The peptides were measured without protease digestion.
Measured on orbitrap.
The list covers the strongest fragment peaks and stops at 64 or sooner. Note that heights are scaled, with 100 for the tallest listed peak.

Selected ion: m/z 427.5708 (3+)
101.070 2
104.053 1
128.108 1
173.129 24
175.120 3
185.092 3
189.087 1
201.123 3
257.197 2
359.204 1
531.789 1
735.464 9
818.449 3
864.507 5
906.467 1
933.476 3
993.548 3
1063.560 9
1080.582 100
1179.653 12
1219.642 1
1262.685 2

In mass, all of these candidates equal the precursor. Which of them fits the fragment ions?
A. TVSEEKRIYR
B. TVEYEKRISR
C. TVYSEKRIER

A

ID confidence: very strong
Assigned peaks: {"a2": 173.129, "y1": 175.120, "b2": 201.123, "y8-18^2": 531.789, "y5": 735.464, "y6": 864.507, "y7": 993.548, "y8-17": 1063.560, "y8": 1080.582, "y9": 1179.653}